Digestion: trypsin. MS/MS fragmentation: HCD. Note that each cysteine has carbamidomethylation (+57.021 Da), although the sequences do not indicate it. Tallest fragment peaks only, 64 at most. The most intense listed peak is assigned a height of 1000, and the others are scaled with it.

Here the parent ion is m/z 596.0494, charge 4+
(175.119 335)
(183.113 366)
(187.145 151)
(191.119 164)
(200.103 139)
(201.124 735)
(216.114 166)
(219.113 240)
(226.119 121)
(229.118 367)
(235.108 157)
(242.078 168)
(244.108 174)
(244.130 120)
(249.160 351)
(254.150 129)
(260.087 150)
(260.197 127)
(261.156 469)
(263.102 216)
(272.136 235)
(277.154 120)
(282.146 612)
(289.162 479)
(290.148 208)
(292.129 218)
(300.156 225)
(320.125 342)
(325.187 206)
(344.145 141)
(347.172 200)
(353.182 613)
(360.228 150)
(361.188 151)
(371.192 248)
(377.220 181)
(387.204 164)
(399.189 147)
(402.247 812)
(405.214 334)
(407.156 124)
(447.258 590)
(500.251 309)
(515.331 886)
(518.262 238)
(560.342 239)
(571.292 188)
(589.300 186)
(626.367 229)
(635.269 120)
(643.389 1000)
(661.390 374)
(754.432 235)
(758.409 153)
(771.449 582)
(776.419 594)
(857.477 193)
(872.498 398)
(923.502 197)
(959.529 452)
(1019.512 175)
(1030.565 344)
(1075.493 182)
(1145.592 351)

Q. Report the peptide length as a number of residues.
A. Its length is 22 residues.

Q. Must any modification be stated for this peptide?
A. Negative.

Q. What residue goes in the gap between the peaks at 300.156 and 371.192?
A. It works out to 71.036, which fits alanine (A) (residue mass 71.037).

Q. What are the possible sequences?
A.
1) EVAAFAQFGSDLDASTQQLLNR: very strong, 99%

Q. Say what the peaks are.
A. 175.119 is y1; 289.162 is y2; 402.247 is y3; 515.331 is y4; 643.389 is y5; 771.449 is y6; 872.498 is y7; 959.529 is y8; 1030.565 is y9; 1145.592 is y10; 229.118 is b2; 300.156 is b3; 371.192 is b4; 518.262 is b5; 589.300 is b6; 272.136 is y2-NH3; 626.367 is y5-NH3; 282.146 is b3-H2O; 353.182 is b4-H2O; 500.251 is b5-H2O; 571.292 is b6-H2O; 201.124 is a2; 191.119 is int(AF-CO); 200.103 is int(AQ); 219.113 is int(AF); 242.078 is int(GSD-H2O); 260.087 is int(GSD); 290.148 is int(AAF); 292.129 is int(FGS); 344.145 is int(DLD); 347.172 is int(FAQ); 361.188 is int(AAFA); 407.156 is int(FGSD)

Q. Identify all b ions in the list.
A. b2, b3, b4, b5 and b6.